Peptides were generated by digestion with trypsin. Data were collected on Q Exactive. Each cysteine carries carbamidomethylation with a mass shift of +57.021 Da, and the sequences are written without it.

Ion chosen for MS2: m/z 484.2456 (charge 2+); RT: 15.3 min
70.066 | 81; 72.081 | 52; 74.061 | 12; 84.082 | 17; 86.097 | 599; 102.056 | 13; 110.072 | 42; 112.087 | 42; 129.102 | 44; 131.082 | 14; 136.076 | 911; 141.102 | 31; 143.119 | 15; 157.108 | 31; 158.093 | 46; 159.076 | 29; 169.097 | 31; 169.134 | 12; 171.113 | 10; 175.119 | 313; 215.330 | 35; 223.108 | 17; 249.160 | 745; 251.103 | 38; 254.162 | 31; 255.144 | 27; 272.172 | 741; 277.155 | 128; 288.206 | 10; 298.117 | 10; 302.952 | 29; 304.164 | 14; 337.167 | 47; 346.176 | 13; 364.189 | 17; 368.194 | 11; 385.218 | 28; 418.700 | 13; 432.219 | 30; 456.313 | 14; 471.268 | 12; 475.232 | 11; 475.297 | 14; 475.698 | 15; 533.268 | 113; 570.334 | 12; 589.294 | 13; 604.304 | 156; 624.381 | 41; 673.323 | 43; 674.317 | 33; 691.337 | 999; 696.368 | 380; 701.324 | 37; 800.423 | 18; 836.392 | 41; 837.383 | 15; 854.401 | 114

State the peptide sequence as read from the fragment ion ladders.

The precursor, m/z 484.2456 with charge state 2+, has neutral mass 966.477 Da.

The y ions, taken from the C-terminus, build up from water plus a proton (19.018):
y1 175.119: +156.101 = R
y2 304.164: +129.045 = E
y3 432.219: +128.055 = Q
y4 533.268: +101.049 = T
y5 604.304: +71.036 = A
y6 691.337: +87.033 = S
y7 854.401: +163.064 = Y
Delta mass, final y ion to intact peptide (MH+): 113.08 = L/I

b ions: N-terminus first, starting mass one proton (1.007):
b2 277.155: +276.148 = possibly L/I + Y
b3 364.189: +87.034 = S

It matches LYSATQER, which is 966.477 Da by calculation. These steps cannot tell L from I.

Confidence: secure
Ion assignments:
  74.061 immonium T
  86.097 immonium L/I
  102.056 immonium E
  112.087 immonium R-NH3
  131.082 internal SA-CO
  136.076 immonium Y
  157.108 y1-H2O
  158.093 y1-NH3
  159.076 internal SA
  175.119 y1
  223.108 internal YS-CO
  249.160 a2
  251.103 internal YS
  277.155 b2
  304.164 y2
  337.167 y6-H2O++
  346.176 y6++
  364.189 b3
  418.700 y7-H2O++
  432.219 y3
  533.268 y4
  604.304 y5
  673.323 y6-H2O
  674.317 y6-NH3
  691.337 y6
  836.392 y7-H2O
  854.401 y7